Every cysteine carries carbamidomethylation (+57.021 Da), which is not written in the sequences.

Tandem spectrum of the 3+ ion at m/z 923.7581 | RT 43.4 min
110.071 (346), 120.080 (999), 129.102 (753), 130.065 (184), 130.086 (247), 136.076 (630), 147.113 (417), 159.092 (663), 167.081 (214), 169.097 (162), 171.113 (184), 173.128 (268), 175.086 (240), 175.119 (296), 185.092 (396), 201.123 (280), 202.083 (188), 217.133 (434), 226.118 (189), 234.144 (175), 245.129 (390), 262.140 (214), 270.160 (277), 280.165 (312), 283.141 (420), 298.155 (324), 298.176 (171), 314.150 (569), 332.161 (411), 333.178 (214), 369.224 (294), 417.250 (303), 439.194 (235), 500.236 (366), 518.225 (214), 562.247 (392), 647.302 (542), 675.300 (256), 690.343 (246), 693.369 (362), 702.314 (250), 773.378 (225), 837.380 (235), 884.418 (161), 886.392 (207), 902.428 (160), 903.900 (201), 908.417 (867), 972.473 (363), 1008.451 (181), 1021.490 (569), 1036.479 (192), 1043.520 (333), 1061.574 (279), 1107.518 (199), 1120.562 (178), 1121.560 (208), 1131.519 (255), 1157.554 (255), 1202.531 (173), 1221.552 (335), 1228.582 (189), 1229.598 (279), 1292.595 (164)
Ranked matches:
* FPSISDWIWSNQANAAQM[Dioxidation]KNDADK: doubtful, 15%
* FPSISDWIW[Dioxidation]SNQANAAQMKNDADK: doubtful, 10%
* FPSISDW[Dioxidation]IWSNQANAAQMKNDADK: doubtful, 10%
Fragment assignments, taking the likeliest candidate: 120.080 Imm-F | 129.102 y(1)-H2O | 130.086 y(1)-NH3 | 147.113 y(1) | 159.092 Imm-W | 217.133 a(2) | 245.129 b(2) | 262.140 y(2) | 280.165 internal PSI-H2O | 298.176 internal PSI | 314.150 b(3)-H2O | 332.161 b(3) | 333.178 y(3) | 500.236 internal PSISD | 518.225 y(9)-NH3²⁺ | 562.247 y(5) | 647.302 b(6) | 690.343 y(6)

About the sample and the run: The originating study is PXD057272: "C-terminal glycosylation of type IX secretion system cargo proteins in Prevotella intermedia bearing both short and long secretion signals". The sample was prepared from Prevotella intermedia ATCC 25611 = DSM 20706. The sample: strain: ATCC 25611; medium: brain-heart infusion and tryptic soy broth with hemin, vitamin K and cysteine; time: 24 h growth. Digestion: trypsin. Run on Orbitrap Fusion Lumos.